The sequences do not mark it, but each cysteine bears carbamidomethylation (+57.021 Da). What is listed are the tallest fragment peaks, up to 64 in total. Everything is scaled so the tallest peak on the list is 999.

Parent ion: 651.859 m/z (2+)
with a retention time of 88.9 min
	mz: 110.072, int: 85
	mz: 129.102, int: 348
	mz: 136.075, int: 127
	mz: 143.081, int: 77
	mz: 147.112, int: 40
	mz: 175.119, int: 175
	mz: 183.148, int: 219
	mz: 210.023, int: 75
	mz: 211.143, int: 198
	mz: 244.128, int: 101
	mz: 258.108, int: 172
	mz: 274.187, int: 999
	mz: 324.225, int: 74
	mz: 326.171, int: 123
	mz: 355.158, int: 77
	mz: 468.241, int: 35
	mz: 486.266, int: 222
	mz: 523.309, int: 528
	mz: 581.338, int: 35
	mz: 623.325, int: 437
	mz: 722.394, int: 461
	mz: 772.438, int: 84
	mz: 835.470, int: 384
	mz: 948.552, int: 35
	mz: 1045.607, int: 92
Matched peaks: 175.12 [y(1) +R], 274.19 [y(2) +V], 486.27 [y(4) +PD], 623.33 [y(5) +H], 722.39 [y(6) +V], 835.47 [y(7) +I], 948.55 [y(8) +I], 1045.61 [y(9) +P], 523.31 [y(9)^2], 143.08 [b(2) +AA], 258.11 [b(3) +D], 355.16 [b(4) +P], 468.24 [b(5) +I], 183.15 [internal PI-28], 211.14 [internal PI], 324.23 [internal PII], 326.17 [internal DPI], 110.07 [immonium H]
Candidate: AADPIIVHPDVR
Certainty: 0.99
Mods: none; Molecular formula: C58H95N17O17; Monoisotopic mass: 1301.7092 Da; Cleavages seen: 9 of 11; Neutral mass: 1301.703 Da; Residues whose order the peaks leave open: P9-D10

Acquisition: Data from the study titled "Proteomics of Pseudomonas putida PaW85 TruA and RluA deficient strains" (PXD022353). The sample is from Pseudomonas putida KT2440. Recorded for this sample: strain: PaW85 (KT2440 isogenic); material: whole cells; genotype: wild type; medium: M9 glucose + casamino acids; time: mid-log phase. The peptides come from proteins digested with trypsin. For these measurements the instrument was LTQ Orbitrap XL.